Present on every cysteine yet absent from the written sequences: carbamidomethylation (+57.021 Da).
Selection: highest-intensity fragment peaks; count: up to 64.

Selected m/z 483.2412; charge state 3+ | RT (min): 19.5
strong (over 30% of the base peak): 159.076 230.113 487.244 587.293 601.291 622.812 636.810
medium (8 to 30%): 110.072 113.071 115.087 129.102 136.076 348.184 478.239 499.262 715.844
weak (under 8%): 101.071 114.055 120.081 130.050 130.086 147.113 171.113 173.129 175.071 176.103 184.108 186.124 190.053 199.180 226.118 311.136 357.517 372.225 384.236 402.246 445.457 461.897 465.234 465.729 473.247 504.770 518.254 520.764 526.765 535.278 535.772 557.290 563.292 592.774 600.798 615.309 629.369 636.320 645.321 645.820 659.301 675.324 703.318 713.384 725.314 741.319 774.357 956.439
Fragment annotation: 176.103 [y1 +R(cit)] | 171.113 [b2 +LG] | 384.236 [b4 +GR] | 499.262 [b5 +D] | 487.244 [b10²⁺] | 535.772 [b11²⁺ +P] | 601.291 [b12²⁺ +M] | 636.810 [b13²⁺ +A] | 159.076 [y1-NH3] | 230.113 [y2-NH3] | 659.301 [y13-NH3²⁺] | 184.108 [b4-NH3²⁺] | 478.239 [b10-H2O²⁺] | 526.765 [b11-H2O²⁺] | 592.774 [b12-NH3²⁺]
Sequence: LGGRDSRSGSPMAR(cit) (90%)
Formula: C56H98N22O21S
Error: +1.4 ppm
Cleavages seen: 7 of 13
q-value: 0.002
Measured neutral mass: 1446.702 Da
Stretches of unproven order: L1-G2, G3-R4, S6-S10

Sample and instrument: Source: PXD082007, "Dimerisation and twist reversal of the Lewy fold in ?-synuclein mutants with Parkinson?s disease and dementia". Sampled organism(s): Homo sapiens. Conditions of this sample: material: brain; extract: sarkosyl-insoluble fraction; clinical group: Parkinson's disease; method: label-free LC-MS/MS, Q Exactive Plus. The proteins underwent trypsin digestion. For these spectra the fragmentation method was HCD.